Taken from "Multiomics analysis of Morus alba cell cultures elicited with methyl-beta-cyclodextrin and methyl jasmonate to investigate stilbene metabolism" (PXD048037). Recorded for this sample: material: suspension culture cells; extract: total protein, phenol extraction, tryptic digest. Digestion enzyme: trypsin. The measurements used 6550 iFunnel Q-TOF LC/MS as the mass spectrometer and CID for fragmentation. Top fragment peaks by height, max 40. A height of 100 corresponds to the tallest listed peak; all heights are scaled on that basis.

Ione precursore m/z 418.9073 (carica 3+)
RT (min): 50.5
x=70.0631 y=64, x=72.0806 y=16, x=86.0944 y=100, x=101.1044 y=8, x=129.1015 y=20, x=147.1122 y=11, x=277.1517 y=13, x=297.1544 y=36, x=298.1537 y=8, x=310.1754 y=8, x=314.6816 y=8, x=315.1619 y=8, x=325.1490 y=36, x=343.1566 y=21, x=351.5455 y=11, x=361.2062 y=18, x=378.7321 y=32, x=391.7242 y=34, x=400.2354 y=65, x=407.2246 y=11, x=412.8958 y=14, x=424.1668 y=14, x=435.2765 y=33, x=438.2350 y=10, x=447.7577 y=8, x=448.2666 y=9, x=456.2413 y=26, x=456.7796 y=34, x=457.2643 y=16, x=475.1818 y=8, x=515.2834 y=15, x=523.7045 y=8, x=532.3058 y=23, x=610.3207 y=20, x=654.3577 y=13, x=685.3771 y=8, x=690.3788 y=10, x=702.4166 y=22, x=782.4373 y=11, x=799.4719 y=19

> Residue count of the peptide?
It contains 12 residues.

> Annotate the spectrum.
86.0944: L/I immonium, 400.2354: y7++, 70.0631: P immonium, 325.1490: b4-H2O+, 456.7796: y8++, 391.7242: y7-NH3++, 456.2413: b5+, 532.3058: y4+, 702.4166: y6+, 343.1566: b4+, 610.3207: b7+, 129.1015: y1-H2O+, 799.4719: y7+, 361.2062: y3+, 72.0806: V immonium, 515.2834: y4-NH3+, 412.8958: precursor-H2O+++, 782.4373: y7-NH3+, 147.1122: y1+, 438.2350: b5-H2O+, 448.2666: y8-NH3++, 685.3771: y6-NH3+, 314.6816: y5-NH3++, 447.7577: b9++

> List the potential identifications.
EGGVLPGIK[+43.0058]VDK
Probability: 90%
Close rivals: none in contention

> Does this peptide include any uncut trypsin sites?
No missed sites.

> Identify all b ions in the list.
b4, b5, b7 and b9.

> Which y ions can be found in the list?
y1, y3, y4, y6, y7 and y8.

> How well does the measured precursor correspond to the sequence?
m/z calculated: 418.9066. Resulting error: +1.7 ppm.